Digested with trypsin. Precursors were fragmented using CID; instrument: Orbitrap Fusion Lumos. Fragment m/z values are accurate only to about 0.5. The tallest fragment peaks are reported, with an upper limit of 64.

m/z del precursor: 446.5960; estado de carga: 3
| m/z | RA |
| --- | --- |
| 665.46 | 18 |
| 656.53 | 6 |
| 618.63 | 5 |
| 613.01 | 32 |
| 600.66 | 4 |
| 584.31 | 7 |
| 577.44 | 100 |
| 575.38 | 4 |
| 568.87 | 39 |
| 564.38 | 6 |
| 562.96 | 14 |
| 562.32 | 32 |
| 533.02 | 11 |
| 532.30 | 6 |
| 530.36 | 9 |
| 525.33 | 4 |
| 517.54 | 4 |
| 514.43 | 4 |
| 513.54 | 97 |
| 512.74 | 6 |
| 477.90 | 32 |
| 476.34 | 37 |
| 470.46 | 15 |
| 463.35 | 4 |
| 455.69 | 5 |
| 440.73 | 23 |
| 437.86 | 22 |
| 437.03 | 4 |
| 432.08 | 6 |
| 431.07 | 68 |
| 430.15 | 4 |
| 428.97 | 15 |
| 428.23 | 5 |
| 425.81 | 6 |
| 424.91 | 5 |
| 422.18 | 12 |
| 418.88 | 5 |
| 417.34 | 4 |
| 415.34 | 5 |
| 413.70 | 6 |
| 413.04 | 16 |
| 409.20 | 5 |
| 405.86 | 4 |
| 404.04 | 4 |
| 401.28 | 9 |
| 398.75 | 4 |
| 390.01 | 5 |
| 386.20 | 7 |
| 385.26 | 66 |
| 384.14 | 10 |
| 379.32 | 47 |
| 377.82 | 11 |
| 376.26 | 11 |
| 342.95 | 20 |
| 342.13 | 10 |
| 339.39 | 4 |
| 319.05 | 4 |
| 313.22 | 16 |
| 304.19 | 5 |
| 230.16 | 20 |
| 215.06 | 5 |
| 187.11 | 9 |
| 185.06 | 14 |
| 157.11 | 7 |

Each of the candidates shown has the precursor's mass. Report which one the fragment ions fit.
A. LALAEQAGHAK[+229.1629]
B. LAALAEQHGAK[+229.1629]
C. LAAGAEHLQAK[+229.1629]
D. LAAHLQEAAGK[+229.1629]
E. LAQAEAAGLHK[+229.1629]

Best fit: E

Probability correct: 99%
Matched peaks:
y9^2+	577.44
y8^2+ or y2	513.54
y9^3+	385.26
y7^2+	477.90
y10^2+	613.01
prec-18^3+	440.73
y4-18	665.46
b3	313.22
b2	185.06
y1	376.26
y5^2+	377.82
b4	384.14
b6	584.31